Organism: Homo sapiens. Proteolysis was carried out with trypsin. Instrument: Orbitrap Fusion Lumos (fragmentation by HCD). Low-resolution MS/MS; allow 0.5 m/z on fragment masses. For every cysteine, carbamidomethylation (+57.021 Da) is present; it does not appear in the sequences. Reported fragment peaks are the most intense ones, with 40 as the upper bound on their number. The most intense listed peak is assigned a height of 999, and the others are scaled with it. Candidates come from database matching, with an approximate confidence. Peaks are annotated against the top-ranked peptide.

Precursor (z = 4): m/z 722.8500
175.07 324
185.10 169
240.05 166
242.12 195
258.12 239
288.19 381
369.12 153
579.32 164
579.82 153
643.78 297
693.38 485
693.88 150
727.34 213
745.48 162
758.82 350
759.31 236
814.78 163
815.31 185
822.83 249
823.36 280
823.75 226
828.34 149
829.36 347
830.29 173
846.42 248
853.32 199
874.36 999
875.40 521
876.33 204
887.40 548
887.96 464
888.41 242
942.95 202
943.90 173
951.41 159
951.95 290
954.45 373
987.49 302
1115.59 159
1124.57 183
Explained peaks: {"y(1) +R": 175.07, "y(2) +L": 288.19, "y(9) 2+": 579.32, "y(10) 2+ +E": 643.78, "y(11) 2+ +V": 693.38, "y(12) 2+ +M": 758.82, "y(13) 2+ +Q": 823.36, "y(14) 2+ +E": 887.40, "y(15) 2+ +Q": 951.95, "b(7)": 745.48, "b(8) +E": 874.36, "b(9) +L": 987.49, "b(10) +Q": 1115.59, "b(7)-H2O": 727.34, "a(2)": 242.12, "a(8)": 846.42, "b(8) iso1": 875.40}
Peptide: RLDGESSELQEQMVEQQQRAEELR - 0.99
Theoretical neutral mass: 2887.3730 Da
Bonds covered: 11 of 23
Species: Homo sapiens
Measured neutral mass: 2887.371 Da
Residues whose order the peaks leave open: R1-S7, Q16-E22